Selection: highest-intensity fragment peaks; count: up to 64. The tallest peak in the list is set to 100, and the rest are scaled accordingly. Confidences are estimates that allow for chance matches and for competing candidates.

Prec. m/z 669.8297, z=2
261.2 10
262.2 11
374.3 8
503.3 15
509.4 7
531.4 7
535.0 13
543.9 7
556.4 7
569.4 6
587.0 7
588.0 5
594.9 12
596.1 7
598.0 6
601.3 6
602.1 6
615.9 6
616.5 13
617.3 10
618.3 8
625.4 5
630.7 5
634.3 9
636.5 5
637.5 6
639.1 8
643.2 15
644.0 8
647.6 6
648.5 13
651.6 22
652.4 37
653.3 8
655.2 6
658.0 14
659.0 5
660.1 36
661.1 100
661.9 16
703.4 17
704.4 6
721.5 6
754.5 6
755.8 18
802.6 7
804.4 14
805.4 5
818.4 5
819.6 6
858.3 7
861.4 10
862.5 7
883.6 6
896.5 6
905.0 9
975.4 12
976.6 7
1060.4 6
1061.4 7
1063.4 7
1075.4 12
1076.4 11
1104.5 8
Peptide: FSENGTSIEIGGK (99%)
Chemical formula: C57H91N15O22 | Calculated monoisotopic mass: 1337.6463 Da | Matched intensity: 37% | Bond coverage: 9 of 12 | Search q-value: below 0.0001 | From protein: non-specific serine/threonine protein kinase (A0A8W8K8M5) | Protein positions: 225-237
Peak labels: y3 at 261.2 | y4 at 374.3 | y5 at 503.3 | b5 at 535.0 | y6 at 616.5 | parent-H2O(2+) at 661.1 | y7 at 703.4 | y7 13C at 704.4 | y8 at 804.4 | y8 13C at 805.4 | b8-H2O at 818.4 | y9 at 861.4 | y9 13C at 862.5 | y10 at 975.4 | y10 13C at 976.6 | b10-H2O at 1060.4 | b10-NH3 at 1061.4 | y11 at 1104.5

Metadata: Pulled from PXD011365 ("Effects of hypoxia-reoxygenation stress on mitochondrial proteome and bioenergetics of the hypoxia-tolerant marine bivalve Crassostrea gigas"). Sample source (organism): Magallana gigas. The sample: material: gill mitochondria; extract: phosphoprotein-enriched mitochondrial proteins. Enzyme used for proteolysis: trypsin. Low-resolution MS/MS; allow 0.5 m/z on fragment masses.